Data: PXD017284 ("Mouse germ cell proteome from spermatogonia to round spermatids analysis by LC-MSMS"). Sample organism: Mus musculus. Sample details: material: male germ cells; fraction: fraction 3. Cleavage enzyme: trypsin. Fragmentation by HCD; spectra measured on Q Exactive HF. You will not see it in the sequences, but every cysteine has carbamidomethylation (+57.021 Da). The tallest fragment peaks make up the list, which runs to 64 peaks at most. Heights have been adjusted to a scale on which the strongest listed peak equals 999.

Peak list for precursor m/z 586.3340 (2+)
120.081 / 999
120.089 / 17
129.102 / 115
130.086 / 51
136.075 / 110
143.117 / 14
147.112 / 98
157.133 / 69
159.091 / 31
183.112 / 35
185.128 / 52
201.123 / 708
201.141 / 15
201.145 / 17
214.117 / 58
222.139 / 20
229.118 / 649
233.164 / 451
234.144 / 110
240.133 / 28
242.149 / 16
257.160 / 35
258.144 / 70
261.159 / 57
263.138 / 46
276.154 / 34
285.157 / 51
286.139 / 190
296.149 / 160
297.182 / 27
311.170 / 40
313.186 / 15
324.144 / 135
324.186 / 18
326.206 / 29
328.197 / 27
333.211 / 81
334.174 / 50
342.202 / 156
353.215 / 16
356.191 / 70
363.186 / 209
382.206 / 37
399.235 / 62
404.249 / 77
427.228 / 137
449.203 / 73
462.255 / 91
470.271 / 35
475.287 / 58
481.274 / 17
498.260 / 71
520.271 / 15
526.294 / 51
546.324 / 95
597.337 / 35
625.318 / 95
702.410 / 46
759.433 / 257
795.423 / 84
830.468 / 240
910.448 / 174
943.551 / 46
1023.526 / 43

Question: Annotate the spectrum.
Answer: {"y1+ +K": 147.11, "y2+ +S": 234.14, "y3+ +V": 333.21, "y4+ +A": 404.25, "y5+ +A": 475.29, "y6+ +A": 546.32, "y8+ +GV": 702.41, "y9+ +G": 759.43, "y10+ +A": 830.47, "y11+ +L": 943.55, "b2+ +DL": 229.12, "b3+ +L": 342.20, "y1-H2O+": 129.10, "y1-NH3+": 130.09, "b3-H2O+": 324.19, "a2+": 201.12, "int(GGV)": 214.12, "int(AVS-H2O)": 240.13, "int(LAG)": 242.15, "int(AVS)": 258.14, "int(AGGV)": 285.16, "int(VAAA)": 313.19}

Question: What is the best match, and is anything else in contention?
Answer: DLLAGGVAAAVSK
Estimated probability: 99%

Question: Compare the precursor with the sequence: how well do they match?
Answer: Referenced to the computed m/z of 586.3377, the error is -6.3 ppm.